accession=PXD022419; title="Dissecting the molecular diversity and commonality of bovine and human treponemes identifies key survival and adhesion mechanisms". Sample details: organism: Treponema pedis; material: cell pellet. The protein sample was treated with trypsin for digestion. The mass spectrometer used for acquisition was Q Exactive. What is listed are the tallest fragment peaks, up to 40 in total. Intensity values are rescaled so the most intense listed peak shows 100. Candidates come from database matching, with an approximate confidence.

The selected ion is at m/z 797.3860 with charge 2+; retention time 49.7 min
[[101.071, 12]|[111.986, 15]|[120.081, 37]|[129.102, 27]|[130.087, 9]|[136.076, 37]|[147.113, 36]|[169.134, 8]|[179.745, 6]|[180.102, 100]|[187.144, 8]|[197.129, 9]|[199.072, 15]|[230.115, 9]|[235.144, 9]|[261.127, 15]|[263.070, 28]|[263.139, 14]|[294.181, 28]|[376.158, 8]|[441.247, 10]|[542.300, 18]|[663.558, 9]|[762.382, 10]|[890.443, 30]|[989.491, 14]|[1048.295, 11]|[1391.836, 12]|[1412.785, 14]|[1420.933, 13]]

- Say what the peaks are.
  136.076 (immonium Y) | 120.081 (immonium F) | 147.113 (y1) | 890.443 (y8) | 263.070 (internal M[Oxidation]D) | 294.181 (y2) | 129.102 (y1-18) | 542.300 (y4) | 261.127 (b2) | 989.491 (y9) | 101.071 (immonium Q) | 762.382 (y6) | 441.247 (y3) | 230.115 (internal TQ) | 130.087 (y1-17) | 197.129 (b2-64) | 376.158 (b3)

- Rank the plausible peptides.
  IM[Oxidation]DTQVGAGYTFFK, 99%

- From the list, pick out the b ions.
  b2 and b3.

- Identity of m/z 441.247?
  m/z: 441.247 | Ion: y3 | Description: the last 3 residues (FFK), charge 1+

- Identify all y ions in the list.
  y1, y2, y3, y4, y6, y8 and y9.